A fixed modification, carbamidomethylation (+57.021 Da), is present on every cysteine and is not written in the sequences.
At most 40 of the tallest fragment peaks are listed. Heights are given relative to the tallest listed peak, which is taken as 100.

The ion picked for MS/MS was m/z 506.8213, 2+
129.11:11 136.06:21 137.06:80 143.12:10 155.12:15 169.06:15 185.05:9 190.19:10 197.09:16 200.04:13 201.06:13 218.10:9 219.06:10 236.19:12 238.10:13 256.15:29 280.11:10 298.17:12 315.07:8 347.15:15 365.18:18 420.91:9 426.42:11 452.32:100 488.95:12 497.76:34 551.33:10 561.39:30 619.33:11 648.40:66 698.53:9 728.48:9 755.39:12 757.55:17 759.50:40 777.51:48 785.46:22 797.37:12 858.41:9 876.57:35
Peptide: K[+8.0142]VEPVPVTK[+8.0142]
Certainty: 99%
Chemical formula: C34[13C]12H81N7[15N]4O13; Mass error: -1.9 ppm; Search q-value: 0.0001; Order not fixed by the main ion series: P6-V7
Labelled peaks: 155.12 (y1 +K[+8.0142]); 256.15 (y2 +T); 452.32 (y4 +PV); 551.33 (y5 +V); 648.40 (y6 +P); 777.51 (y7 +E); 876.57 (y8 +V); 236.19 (b2 +K[+8.0142]V); 365.18 (b3 +E); 561.39 (b5 +PV); 757.55 (b7 +PV); 137.06 (y1-H2O); 218.10 (b2-H2O); 347.15 (b3-H2O); 497.76 (precursor-H2O 2+)

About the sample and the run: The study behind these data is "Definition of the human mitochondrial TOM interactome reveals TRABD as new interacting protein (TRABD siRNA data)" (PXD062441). The sample was sourced from Homo sapiens. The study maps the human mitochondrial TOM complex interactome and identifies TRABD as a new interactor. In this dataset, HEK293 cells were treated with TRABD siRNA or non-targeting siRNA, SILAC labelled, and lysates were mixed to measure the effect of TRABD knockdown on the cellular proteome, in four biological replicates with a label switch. Digestion was done with trypsin. These are HCD spectra acquired on Orbitrap Ascend. Fragment m/z values are accurate only to about 0.5.